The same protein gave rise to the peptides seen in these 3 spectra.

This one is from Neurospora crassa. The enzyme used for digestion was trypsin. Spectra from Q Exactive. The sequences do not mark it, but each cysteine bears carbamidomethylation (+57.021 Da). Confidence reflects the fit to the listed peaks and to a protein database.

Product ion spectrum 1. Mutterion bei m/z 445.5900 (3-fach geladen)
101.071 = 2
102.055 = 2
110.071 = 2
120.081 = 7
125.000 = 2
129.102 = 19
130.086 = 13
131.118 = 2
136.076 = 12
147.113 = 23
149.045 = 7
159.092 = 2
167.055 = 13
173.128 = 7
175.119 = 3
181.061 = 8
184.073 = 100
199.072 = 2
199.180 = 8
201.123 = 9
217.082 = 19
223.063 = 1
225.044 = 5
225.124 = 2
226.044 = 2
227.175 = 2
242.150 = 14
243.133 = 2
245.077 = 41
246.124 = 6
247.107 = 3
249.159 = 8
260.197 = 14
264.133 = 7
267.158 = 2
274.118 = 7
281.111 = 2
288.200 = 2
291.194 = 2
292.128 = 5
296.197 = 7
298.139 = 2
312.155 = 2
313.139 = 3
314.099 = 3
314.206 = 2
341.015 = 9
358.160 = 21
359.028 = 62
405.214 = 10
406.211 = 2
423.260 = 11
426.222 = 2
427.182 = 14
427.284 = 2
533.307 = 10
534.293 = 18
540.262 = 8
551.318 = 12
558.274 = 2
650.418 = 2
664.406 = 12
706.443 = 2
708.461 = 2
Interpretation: DELLSLLQYLK (prob. 99%)
Assigned peaks: 101.071 = imm. Q, 102.055 = imm. E, 129.102 = y1-H2O, 130.086 = y1-NH3, 136.076 = imm. Y, 147.113 = y1, 217.082 = a2, 245.077 = b2, 260.197 = y2, 296.197 = int(LLS-H2O), 314.206 = int(LLS), 358.160 = b3, 405.214 = int(LQY), 423.260 = y3, 533.307 = y4-H2O, 534.293 = y4-NH3, 540.262 = b5-H2O, 551.318 = y4, 558.274 = b5, 664.406 = y5

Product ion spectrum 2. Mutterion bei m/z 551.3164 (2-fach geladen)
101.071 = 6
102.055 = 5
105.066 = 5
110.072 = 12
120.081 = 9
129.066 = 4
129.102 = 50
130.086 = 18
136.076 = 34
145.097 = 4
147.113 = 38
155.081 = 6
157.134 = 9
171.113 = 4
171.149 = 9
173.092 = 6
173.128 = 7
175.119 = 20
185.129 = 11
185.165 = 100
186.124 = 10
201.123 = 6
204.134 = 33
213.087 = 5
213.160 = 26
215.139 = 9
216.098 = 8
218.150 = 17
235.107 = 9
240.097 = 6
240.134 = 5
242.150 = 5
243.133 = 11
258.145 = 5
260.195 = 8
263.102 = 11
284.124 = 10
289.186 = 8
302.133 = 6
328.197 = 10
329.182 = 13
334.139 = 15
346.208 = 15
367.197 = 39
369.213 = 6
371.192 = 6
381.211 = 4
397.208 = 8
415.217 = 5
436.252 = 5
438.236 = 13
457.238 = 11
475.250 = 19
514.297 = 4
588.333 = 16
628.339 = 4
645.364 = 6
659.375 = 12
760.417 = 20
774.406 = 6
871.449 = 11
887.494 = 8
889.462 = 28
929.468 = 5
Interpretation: VIETAIEQAK (prob. 90%)
Assigned peaks: 101.071 = imm. Q, 102.055 = imm. E, 129.102 = y1-H2O, 130.086 = y1-NH3, 145.097 = int(TA-CO), 147.113 = y1, 155.081 = int(TA-H2O), 157.134 = int(AI-CO), 173.092 = int(TA), 185.129 = int(AI), 185.165 = a2, 201.123 = y2-NH3, 213.160 = b2, 215.139 = int(IE-CO), 218.150 = y2, 243.133 = int(IE), 284.124 = int(ETA-H2O), 302.133 = int(ETA), 328.197 = y3-H2O, 329.182 = y3-NH3, 346.208 = y3, 371.192 = int(IEQ), 415.217 = int(IETA), 457.238 = y4-H2O, 475.250 = y4, 588.333 = y5, 659.375 = y6, 760.417 = y7, 871.449 = y8-H2O, 889.462 = y8

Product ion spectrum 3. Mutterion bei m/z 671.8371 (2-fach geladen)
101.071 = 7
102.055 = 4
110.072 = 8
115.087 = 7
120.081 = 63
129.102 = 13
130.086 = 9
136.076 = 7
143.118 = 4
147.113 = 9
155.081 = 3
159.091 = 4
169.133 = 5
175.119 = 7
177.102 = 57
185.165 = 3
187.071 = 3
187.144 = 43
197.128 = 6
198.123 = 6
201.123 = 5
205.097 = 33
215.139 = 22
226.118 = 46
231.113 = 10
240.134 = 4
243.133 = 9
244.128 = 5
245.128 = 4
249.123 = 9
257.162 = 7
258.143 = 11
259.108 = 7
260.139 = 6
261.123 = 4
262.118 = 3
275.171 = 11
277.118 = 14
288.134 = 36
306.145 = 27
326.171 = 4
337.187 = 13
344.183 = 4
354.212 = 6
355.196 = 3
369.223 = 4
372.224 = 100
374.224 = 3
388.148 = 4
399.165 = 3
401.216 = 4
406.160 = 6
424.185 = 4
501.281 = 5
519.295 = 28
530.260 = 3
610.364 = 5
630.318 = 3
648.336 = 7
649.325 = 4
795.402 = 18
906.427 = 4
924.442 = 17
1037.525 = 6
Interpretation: GFTLEFEFPQK (prob. 99%)
Assigned peaks: 101.071 = imm. Q, 102.055 = imm. E, 120.081 = imm. F, 129.102 = y1-H2O, 130.086 = y1-NH3, 147.113 = y1, 177.102 = a2, 187.144 = int(TL-CO), 197.128 = int(TL-H2O), 198.123 = int(PQ-CO), 205.097 = b2, 215.139 = int(TL), 226.118 = int(PQ), 231.113 = int(FT-H2O), 243.133 = int(LE), 245.128 = int(FP), 249.123 = int(FT), 257.162 = y2-H2O, 258.143 = y2-NH3, 259.108 = int(EF-H2O), 275.171 = y2, 277.118 = int(EF), 288.134 = b3-H2O, 306.145 = b3, 326.171 = int(TLE-H2O), 344.183 = int(TLE), 354.212 = y3-H2O, 355.196 = y3-NH3, 372.224 = y3, 388.148 = int(EFE-H2O), 401.216 = b4-H2O, 406.160 = int(EFE), 424.185 = int(FEF), 501.281 = y4-H2O, 519.295 = y4, 530.260 = b5-H2O, 630.318 = y5-H2O, 648.336 = y5, 795.402 = y6, 906.427 = y7-H2O, 924.442 = y7, 1037.525 = y8

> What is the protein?
RNA binding effector protein Scp160 (NCU03897, V5IM50).

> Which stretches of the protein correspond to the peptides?
GFTLEFEFPQK (703-713), DELLSLLQYLK (851-861), VIETAIEQAK (1192-1201).

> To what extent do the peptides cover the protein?
Coverage = 32/1283 residues = 2%.